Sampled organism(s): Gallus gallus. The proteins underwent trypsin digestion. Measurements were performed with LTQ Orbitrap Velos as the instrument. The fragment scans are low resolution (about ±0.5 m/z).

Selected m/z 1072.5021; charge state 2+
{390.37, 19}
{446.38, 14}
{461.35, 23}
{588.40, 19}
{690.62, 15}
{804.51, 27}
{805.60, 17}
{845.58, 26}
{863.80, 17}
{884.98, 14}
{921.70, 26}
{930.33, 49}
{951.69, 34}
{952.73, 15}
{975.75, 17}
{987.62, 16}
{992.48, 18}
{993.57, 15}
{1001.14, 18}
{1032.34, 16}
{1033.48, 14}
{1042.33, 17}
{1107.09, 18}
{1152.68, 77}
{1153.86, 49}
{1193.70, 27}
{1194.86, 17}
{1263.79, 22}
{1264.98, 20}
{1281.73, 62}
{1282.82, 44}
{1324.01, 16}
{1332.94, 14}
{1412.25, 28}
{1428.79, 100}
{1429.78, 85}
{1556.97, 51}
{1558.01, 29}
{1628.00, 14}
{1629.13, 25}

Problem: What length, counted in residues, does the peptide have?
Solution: Its length is 18 residues.

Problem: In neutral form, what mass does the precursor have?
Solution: By the relation M = (m/z − 1.00728) × 2, M is 2142.990 Da.

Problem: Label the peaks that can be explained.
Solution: y3 (390.37), y4 (461.35), y6 (690.62), y7 (804.51), y8 (951.69), y10 (1152.68), y11 (1281.73), y12 (1428.79), y13 (1556.97), y14 (1628.00), y16++ (930.33), b3 (446.38), b5 (588.40), b8 (992.48), b10 (1193.70), y11-H2O (1263.79), b7-H2O (845.58), y7 isotope (805.60), y8 isotope (952.73), y10 isotope (1153.86), b10 isotope (1194.86), y11-H2O isotope (1264.98), y11 isotope (1282.82), y12 isotope (1429.78), y13 isotope (1558.01)

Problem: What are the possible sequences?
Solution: WVC(cam)AAKFESNFNTQATNR
Confidence: 0.99

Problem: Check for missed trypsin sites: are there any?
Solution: 1, namely after K6.

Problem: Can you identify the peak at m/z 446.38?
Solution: The peak at m/z 446.38 belongs to b3, i.e. the first 3 residues (WVC), charge 1+.